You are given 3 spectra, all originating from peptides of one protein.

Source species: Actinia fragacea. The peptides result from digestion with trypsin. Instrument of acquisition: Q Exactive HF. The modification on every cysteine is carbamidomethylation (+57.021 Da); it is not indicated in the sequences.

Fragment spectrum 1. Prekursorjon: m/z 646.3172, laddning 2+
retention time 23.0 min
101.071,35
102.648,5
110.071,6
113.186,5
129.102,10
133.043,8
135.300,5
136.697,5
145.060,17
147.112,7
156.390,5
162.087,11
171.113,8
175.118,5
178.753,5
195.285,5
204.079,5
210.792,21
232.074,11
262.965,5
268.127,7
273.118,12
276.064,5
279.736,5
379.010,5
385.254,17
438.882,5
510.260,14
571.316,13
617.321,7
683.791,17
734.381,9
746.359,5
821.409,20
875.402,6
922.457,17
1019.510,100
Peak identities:
ion	m/z
y1	175.12
y3	385.25
y5	571.32
y6	734.38
y7	821.41
y8	922.46
y9	1019.51
y9^2	510.26
b2	145.06
b3	273.12
immonium Q	101.07
Likeliest peptide: SGQPTSYGEPIR
Confidence: 0.99
Lower-ranked matches: -

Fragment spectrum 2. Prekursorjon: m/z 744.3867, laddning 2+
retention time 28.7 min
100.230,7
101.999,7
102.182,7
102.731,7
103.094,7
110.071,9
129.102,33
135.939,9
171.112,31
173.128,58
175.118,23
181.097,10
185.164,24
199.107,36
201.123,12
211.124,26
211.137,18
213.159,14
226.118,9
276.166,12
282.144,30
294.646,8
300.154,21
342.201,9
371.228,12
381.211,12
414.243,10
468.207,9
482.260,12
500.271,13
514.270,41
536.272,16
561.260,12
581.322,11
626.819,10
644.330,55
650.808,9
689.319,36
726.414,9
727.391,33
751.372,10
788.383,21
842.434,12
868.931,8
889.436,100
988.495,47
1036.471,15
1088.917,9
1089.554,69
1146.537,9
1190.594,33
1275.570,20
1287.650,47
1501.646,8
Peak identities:
ion	m/z
y1	175.12
y4	561.26
y5	689.32
y6	788.38
y7	889.44
y8	988.50
y9	1089.55
y10	1190.59
y11	1287.65
y11^2	644.33
b2	201.12
b5	500.27
y9-H2O^2	536.27
b4-H2O	381.21
b5-H2O	482.26
b6-H2O	581.32
a2	173.13
int PT-CO	171.11
int PT-H2O	181.10
int PT	199.11
int PTT-H2O	282.14
int PTT	300.15
Likeliest peptide: TVPTTVTVQQEER
Confidence: 0.99
Lower-ranked matches: -

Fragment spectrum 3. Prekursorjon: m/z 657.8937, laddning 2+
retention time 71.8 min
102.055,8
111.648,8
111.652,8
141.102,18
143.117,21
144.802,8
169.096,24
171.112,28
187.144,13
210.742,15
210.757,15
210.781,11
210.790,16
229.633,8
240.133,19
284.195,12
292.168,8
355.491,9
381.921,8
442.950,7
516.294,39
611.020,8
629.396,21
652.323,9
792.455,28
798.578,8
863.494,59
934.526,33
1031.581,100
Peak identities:
ion	m/z
y5	629.40
y6	792.46
y7	863.49
y8	934.53
y9	1031.58
y9^2	516.29
b2	171.11
b3	284.20
a2	143.12
int PA-CO	141.10
int PA	169.10
int PAA	240.13
immonium E	102.06
Likeliest peptide: GILPAAYLEVLR
Confidence: 0.99
Lower-ranked matches: -

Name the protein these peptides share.
Sorbin and SH3 domain-containing protein 1 homolog isoform X1 (LOC116305057, A0A6P8IXZ5, Actinia tenebrosa).

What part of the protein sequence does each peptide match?
TVPTTVTVQQEER (498-510), GILPAAYLEVLR (735-746), SGQPTSYGEPIR (807-818).

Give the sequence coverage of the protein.
Coverage: 37 of 923 residues, 4%.